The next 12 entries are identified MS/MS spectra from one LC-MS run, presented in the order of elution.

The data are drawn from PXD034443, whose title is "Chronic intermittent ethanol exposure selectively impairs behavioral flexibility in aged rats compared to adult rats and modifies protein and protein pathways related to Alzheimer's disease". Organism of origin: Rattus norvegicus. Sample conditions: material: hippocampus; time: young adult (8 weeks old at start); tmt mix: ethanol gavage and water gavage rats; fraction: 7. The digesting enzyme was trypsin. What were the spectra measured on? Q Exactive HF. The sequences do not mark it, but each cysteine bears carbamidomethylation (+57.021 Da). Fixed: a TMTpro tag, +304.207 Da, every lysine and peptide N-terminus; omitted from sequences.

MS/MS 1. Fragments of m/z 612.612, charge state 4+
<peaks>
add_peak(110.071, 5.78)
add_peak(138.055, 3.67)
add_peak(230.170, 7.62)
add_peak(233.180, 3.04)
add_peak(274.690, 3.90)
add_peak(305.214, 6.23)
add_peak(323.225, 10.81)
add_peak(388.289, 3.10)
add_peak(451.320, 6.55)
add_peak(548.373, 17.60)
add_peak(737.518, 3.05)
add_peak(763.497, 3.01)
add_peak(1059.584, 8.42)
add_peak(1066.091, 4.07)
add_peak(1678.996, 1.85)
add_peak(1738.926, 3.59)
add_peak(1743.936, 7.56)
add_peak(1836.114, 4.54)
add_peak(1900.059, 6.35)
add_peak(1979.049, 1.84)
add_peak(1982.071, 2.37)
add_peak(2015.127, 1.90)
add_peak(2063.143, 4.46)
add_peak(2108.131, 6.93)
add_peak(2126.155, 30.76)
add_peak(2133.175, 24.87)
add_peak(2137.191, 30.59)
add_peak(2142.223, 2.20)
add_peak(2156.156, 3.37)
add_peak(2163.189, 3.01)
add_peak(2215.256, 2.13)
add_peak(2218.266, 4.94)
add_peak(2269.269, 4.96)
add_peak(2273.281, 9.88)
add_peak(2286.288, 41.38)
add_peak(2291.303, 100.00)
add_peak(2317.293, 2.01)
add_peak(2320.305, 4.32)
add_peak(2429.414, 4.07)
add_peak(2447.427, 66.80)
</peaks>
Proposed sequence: KNEEDENKPK
Certainty: high
Interpreted peaks: 274.69 (y(2)++) | 305.21 (intact tag) | 451.32 (y(1)) | 548.37 (y(2)) | 737.52 (b(1)) | 1900.06 (b(8)) | 2447.43 (p)

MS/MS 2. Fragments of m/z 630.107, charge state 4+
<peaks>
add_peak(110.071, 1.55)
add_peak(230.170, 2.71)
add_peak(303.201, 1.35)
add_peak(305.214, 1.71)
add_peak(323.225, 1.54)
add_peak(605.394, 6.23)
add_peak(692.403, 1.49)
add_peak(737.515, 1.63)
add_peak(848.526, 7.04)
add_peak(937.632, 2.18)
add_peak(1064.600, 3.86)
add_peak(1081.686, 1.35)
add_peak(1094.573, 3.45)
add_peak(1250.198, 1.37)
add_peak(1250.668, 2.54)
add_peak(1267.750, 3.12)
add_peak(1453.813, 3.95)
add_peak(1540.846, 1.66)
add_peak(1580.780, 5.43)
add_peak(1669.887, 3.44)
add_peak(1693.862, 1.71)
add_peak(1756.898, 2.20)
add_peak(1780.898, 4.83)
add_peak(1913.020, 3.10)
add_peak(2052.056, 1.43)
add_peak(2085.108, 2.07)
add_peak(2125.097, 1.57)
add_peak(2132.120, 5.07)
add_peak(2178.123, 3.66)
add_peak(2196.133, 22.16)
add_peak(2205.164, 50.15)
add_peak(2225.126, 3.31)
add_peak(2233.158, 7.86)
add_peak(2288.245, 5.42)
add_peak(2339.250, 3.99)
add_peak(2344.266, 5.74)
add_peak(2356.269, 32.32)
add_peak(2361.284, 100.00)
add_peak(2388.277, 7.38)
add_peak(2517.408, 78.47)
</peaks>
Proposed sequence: KSLGSGEGESESRPGK
Certainty: high
Interpreted peaks: 303.20 (y(3)++) | 305.21 (intact tag) | 605.39 (y(3)) | 737.52 (b(1)) | 848.53 (y(5)) | 937.63 (b(3)) | 1064.60 (y(7)) | 1081.69 (b(5)) | 1250.67 (y(9)) | 1267.75 (b(7)) | 1453.81 (b(9)) | 1540.85 (b(10)) | 1580.78 (y(13)) | 1669.89 (b(11)) | 1693.86 (y(14)) | 1780.90 (y(15)) | 1913.02 (b(13)) | 2517.41 (p)

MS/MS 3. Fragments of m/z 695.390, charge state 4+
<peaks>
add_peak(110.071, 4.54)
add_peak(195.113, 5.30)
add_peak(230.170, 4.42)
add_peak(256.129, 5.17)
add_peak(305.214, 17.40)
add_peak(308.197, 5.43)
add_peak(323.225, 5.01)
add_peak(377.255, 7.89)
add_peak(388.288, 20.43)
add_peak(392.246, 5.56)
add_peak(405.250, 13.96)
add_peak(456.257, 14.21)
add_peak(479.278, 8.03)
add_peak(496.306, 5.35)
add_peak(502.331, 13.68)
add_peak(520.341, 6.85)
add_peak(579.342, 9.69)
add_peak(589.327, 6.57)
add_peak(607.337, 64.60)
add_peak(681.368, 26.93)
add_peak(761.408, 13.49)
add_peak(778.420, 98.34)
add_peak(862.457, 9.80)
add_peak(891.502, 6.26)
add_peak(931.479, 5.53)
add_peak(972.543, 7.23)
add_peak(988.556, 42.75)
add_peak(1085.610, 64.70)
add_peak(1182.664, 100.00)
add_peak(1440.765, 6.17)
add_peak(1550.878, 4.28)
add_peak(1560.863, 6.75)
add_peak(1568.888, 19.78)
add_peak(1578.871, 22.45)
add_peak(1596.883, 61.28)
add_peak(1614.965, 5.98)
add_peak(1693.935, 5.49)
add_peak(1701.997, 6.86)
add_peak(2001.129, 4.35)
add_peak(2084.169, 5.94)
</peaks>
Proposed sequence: SSQPGTSQSKPPPLPPQPPSR
Certainty: very high
Interpreted peaks: 195.11 (internal PP) | 256.13 (internal PGT) | 305.21 (intact tag) | 308.20 (internal PPL) | 392.25 (b(1)) | 405.25 (internal PPPL) | 456.26 (y(4)) | 479.28 (b(2)) | 502.33 (internal SK-H2O) | 520.34 (internal SK) | 579.34 (a(3)) | 589.33 (b(3)-H2O) | 607.34 (b(3)) | 681.37 (y(6)) | 761.41 (b(5)) | 778.42 (y(7)) | 862.46 (b(6)) | 891.50 (y(8)) | 931.48 (b(7)-H2O) | 988.56 (y(9)) | 1085.61 (y(10)) | 1182.66 (y(11)) | 1568.89 (a(10)) | 1578.87 (b(10)-H2O) | 1596.88 (b(10)) | 1614.97 (y(12)) | 1693.94 (b(11)) | 1702.00 (y(13)) | 2001.13 (b(14))

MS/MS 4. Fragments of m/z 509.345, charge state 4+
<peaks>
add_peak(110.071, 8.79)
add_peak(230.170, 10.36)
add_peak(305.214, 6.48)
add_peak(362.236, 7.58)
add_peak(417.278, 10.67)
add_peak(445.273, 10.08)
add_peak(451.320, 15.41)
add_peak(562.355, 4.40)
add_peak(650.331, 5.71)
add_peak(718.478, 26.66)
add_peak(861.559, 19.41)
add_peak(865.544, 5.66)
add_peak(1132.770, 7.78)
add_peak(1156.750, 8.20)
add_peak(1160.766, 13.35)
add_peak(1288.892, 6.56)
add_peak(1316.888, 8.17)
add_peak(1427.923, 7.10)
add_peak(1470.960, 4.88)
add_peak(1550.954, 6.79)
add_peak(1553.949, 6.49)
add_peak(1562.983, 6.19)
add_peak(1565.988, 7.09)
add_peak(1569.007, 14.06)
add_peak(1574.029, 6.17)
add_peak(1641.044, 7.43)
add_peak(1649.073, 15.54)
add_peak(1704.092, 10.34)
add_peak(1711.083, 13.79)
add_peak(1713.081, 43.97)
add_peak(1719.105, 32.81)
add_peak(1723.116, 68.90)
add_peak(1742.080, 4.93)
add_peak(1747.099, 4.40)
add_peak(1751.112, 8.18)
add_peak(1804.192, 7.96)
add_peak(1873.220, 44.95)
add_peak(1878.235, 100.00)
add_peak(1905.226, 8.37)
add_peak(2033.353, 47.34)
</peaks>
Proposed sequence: KKFPGIK
Certainty: high
Interpreted peaks: 305.21 (intact tag) | 451.32 (y(1)) | 718.48 (y(4)) | 865.54 (y(5)) | 1288.89 (a(3)) | 1316.89 (b(3)) | 1470.96 (b(5))

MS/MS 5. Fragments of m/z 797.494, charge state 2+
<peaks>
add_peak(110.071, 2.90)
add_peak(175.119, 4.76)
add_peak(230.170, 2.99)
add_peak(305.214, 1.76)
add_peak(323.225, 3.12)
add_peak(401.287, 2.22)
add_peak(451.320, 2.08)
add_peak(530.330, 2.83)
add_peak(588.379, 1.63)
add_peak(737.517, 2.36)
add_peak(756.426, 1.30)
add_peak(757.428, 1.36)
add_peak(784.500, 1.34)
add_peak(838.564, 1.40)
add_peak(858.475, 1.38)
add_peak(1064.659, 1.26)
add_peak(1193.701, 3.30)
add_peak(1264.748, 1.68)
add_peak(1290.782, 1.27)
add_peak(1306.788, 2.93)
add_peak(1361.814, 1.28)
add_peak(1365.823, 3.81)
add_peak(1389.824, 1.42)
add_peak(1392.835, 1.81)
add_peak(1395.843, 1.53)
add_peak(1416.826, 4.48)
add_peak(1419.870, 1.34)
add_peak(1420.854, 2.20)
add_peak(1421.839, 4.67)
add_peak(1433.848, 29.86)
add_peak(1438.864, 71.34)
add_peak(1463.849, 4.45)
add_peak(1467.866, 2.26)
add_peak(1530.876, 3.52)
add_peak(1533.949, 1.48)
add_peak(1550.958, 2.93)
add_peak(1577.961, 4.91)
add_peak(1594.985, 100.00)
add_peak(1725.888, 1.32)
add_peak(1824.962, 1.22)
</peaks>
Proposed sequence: KTPEELLR
Certainty: high
Interpreted peaks: 175.12 (y(1)) | 305.21 (intact tag) | 401.29 (y(3)) | 530.33 (y(4)) | 737.52 (b(1)) | 756.43 (y(6)) | 838.56 (b(2)) | 1064.66 (b(4)) | 1193.70 (b(5)) | 1306.79 (b(6)) | 1419.87 (b(7))

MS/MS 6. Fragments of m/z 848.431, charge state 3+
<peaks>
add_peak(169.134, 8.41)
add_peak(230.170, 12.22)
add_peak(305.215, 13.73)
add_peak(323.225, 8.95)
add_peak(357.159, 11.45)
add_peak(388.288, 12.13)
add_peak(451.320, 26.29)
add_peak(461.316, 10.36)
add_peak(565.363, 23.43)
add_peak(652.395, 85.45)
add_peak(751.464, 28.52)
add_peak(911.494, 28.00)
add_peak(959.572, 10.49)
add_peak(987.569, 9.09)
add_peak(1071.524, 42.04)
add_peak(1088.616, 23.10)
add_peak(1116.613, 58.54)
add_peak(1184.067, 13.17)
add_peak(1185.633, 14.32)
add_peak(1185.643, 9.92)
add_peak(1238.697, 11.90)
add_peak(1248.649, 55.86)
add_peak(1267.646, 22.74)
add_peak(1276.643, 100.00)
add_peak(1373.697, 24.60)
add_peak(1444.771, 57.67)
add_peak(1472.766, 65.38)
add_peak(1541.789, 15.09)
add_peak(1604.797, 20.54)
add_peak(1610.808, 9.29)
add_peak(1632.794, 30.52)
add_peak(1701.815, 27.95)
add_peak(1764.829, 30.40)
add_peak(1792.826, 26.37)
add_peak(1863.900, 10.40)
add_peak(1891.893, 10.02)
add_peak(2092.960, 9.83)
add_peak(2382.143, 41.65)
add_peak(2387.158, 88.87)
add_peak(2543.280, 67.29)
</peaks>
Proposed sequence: RPVGSWECPVCCVSNK
Certainty: very high
Interpreted peaks: 305.22 (intact tag) | 357.16 (internal CPV) | 451.32 (y(1)) | 461.32 (b(1)) | 565.36 (y(2)) | 652.40 (y(3)) | 751.46 (y(4)) | 911.49 (y(5)) | 959.57 (a(6)) | 987.57 (b(6)) | 1071.52 (y(6)) | 1088.62 (a(7)) | 1116.61 (b(7)) | 1248.65 (a(8)) | 1267.65 (y(8)) | 1276.64 (b(8)) | 1373.70 (b(9)) | 1444.77 (a(10)) | 1472.77 (b(10)) | 1604.80 (a(11)) | 1632.79 (b(11)) | 1764.83 (a(12)) | 1792.83 (b(12)) | 1863.90 (a(13)) | 1891.89 (b(13)) | 2092.96 (b(15)) | 2543.28 (p)

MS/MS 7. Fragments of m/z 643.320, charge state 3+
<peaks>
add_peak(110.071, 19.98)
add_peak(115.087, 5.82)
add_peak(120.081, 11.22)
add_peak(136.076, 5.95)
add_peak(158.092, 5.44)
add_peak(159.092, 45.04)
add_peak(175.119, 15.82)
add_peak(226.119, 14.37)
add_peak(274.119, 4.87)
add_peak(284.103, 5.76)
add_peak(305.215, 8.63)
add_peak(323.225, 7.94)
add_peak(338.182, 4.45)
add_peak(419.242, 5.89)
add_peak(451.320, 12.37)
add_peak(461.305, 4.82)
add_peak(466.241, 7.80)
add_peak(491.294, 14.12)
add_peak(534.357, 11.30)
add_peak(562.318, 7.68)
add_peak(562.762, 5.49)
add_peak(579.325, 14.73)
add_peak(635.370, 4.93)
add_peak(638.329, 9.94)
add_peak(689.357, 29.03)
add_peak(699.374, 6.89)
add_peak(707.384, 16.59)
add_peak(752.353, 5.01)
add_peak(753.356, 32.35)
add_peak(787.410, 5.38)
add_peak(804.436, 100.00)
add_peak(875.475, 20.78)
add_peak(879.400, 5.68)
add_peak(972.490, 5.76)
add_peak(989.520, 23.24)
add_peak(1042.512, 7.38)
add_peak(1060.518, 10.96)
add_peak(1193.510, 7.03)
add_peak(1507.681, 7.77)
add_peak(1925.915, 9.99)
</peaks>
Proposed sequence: WM[Oxidation]DWNAPQIQYR
Certainty: very high
Interpreted peaks: 136.08 (imm. Y) | 158.09 (y(1)-NH3) | 159.09 (imm. W) | 175.12 (y(1)) | 226.12 (internal PQ) | 305.22 (intact tag) | 338.18 (y(2)) | 466.24 (y(3)) | 491.29 (b(1)) | 579.33 (y(4)) | 638.33 (b(2)) | 689.36 (b(3)-CH4SO) | 707.38 (y(5)) | 753.36 (b(3)) | 787.41 (y(6)-NH3) | 804.44 (y(6)) | 875.48 (y(7)) | 972.49 (y(8)-NH3) | 989.52 (y(8)) | 1060.52 (b(6)-CH4SO)

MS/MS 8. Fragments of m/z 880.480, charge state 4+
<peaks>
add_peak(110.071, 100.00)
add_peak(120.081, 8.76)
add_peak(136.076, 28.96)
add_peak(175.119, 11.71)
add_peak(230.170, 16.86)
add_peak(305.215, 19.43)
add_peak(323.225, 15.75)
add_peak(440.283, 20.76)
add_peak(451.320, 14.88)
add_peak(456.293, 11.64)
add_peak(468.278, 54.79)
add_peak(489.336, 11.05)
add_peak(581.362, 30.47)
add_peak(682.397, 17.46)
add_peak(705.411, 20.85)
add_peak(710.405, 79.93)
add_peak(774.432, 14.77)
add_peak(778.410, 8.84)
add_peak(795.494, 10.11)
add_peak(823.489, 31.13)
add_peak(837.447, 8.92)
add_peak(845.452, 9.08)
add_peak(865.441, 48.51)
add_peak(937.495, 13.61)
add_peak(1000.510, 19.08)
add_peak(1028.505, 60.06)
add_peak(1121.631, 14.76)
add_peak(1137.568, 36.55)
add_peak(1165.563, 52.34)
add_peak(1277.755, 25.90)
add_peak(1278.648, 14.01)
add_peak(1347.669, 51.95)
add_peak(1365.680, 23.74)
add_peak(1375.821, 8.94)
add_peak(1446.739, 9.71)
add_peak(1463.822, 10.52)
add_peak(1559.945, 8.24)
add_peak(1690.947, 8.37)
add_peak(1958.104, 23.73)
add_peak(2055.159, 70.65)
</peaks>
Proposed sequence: ALSECYHLSVPPAVNLADKYPELPAR
Certainty: very high
Interpreted peaks: 110.07 (imm. H) | 136.08 (imm. Y) | 175.12 (y(1)) | 305.22 (intact tag) | 456.29 (y(4)) | 489.34 (b(2)) | 705.41 (b(4)) | 837.45 (a(5)) | 845.45 (y(7)) | 865.44 (b(5)) | 1000.51 (a(6)) | 1028.51 (b(6)) | 1137.57 (a(7)) | 1165.56 (b(7)) | 1277.76 (y(8)) | 1278.65 (b(8)) | 1347.67 (b(9)-H2O) | 1365.68 (b(9)) | 1446.74 (b(10)-H2O) | 1463.82 (y(10)) | 1690.95 (y(12)) | 1958.10 (y(15)) | 2055.16 (y(16))

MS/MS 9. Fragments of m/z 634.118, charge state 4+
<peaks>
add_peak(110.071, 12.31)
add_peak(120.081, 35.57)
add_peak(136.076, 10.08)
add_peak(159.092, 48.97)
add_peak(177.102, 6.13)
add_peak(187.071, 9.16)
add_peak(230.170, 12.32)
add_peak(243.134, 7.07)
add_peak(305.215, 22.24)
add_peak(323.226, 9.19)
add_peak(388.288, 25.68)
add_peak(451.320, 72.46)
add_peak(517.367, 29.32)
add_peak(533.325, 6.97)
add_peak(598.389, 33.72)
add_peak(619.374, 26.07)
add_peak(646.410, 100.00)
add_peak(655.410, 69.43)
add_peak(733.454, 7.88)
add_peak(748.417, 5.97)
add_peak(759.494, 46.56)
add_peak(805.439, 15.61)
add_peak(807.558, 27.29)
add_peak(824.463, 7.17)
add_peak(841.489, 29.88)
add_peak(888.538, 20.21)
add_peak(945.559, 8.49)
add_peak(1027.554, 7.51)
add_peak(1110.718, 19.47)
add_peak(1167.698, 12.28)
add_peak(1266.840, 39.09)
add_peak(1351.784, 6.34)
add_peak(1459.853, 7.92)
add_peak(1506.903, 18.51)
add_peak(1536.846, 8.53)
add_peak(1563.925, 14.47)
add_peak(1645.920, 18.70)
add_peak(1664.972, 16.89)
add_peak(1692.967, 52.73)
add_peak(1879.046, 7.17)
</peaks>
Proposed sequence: VLELEGEKGEWGFK
Certainty: very high
Interpreted peaks: 120.08 (imm. F) | 159.09 (imm. W) | 187.07 (internal EG) | 243.13 (internal LE) | 305.22 (intact tag) | 451.32 (y(1)) | 517.37 (b(2)) | 598.39 (y(2)) | 619.37 (internal GEK) | 646.41 (b(3)) | 655.41 (y(3)) | 748.42 (internal EGEK) | 759.49 (b(4)) | 824.46 (y(4)-NH3) | 841.49 (y(4)) | 888.54 (b(5)) | 945.56 (b(6)) | 1027.55 (y(6)) | 1459.85 (y(7)) | 1506.90 (b(8)) | 1563.93 (b(9)) | 1645.92 (y(9)) | 1664.97 (a(10)) | 1692.97 (b(10)) | 1879.05 (b(11))

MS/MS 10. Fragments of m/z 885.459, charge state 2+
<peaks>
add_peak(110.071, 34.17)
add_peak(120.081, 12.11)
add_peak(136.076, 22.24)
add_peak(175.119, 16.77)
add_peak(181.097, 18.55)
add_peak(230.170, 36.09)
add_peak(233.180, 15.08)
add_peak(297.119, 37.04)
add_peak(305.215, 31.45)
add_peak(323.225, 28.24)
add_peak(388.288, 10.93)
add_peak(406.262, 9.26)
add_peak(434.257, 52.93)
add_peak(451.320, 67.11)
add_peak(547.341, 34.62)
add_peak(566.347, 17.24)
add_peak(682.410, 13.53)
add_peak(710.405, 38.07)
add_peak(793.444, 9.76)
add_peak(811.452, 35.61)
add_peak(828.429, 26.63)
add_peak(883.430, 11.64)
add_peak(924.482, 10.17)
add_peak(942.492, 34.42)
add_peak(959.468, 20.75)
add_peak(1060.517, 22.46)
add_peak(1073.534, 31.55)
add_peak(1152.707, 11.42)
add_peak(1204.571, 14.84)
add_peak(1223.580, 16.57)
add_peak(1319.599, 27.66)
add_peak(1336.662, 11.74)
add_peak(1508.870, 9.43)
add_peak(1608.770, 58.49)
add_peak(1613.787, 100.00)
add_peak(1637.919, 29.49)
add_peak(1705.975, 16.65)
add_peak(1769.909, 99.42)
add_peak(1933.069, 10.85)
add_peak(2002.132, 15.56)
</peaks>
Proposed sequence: ELYTMMMDK
Certainty: very high
Interpreted peaks: 136.08 (imm. Y) | 305.22 (intact tag) | 406.26 (a(1)) | 434.26 (b(1)) | 451.32 (y(1)) | 547.34 (b(2)) | 566.35 (y(2)) | 682.41 (a(3)) | 710.41 (b(3)) | 793.44 (b(4)-H2O) | 811.45 (b(4)) | 828.43 (y(4)) | 924.48 (b(5)-H2O) | 942.49 (b(5)) | 959.47 (y(5)) | 1060.52 (y(6)) | 1073.53 (b(6)) | 1204.57 (b(7)) | 1223.58 (y(7)) | 1319.60 (b(8)) | 1336.66 (y(8)) | 1769.91 (p)

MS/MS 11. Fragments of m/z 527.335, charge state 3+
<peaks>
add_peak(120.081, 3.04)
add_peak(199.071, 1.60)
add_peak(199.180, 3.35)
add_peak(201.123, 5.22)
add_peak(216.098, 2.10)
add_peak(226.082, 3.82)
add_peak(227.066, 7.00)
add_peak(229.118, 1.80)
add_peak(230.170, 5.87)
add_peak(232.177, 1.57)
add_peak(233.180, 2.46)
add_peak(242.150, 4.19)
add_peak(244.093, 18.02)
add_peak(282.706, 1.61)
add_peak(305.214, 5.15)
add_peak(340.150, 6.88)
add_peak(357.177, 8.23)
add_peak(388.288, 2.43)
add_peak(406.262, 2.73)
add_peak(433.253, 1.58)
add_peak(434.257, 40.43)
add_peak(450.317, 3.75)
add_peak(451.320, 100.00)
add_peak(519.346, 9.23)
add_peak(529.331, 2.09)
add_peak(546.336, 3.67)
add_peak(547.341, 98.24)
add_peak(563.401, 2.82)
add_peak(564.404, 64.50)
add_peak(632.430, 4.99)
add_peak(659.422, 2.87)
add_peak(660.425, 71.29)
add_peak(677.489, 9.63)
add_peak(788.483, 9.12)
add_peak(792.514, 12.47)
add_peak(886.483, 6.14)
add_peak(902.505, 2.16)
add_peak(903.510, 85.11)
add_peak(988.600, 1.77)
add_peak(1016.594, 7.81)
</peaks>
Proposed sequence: EILQDLIK
Certainty: very high
Interpreted peaks: 201.12 (internal DL-CO) | 216.10 (internal QD-CO) | 229.12 (internal DL) | 242.15 (internal LQ) | 244.09 (internal QD) | 282.71 (y(2)++) | 305.21 (intact tag) | 357.18 (internal LQD) | 406.26 (a(1)) | 434.26 (b(1)) | 451.32 (y(1)) | 519.35 (a(2)) | 529.33 (b(2)-H2O) | 547.34 (b(2)) | 564.40 (y(2)) | 632.43 (a(3)) | 660.43 (b(3)) | 677.49 (y(3)) | 788.48 (b(4)) | 792.51 (y(4)) | 886.48 (b(5)-NH3) | 903.51 (b(5)) | 988.60 (a(6)) | 1016.59 (b(6))

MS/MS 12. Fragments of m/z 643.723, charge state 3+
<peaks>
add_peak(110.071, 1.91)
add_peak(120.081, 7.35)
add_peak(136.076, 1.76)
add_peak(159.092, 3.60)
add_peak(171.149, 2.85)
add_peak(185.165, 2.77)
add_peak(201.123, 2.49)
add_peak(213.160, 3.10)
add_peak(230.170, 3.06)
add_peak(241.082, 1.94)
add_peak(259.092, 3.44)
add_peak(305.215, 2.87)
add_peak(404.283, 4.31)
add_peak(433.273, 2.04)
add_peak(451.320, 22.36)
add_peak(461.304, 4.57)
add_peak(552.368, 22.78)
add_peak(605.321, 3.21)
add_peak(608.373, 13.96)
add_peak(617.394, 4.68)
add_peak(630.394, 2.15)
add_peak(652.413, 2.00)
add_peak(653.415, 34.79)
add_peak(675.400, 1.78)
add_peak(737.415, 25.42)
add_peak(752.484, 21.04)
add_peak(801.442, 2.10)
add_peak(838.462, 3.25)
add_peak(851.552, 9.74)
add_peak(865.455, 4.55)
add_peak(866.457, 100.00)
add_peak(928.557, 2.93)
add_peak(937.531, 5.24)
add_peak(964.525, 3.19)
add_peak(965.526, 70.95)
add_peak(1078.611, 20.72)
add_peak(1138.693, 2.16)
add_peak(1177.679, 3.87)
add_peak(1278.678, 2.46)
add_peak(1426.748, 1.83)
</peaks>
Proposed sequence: VGFEEVIVVTTK
Certainty: very high
Interpreted peaks: 120.08 (imm. F) | 185.17 (internal VI-CO) | 201.12 (internal VT) | 213.16 (internal VI) | 241.08 (internal EE-H2O) | 259.09 (internal EE) | 305.22 (intact tag) | 404.28 (b(1)) | 451.32 (y(1)) | 461.30 (b(2)) | 552.37 (y(2)) | 608.37 (b(3)) | 653.42 (y(3)) | 737.42 (b(4)) | 752.48 (y(4)) | 838.46 (a(5)) | 851.55 (y(5)) | 866.46 (b(5)) | 937.53 (a(6)) | 965.53 (b(6)) | 1078.61 (b(7)) | 1177.68 (b(8))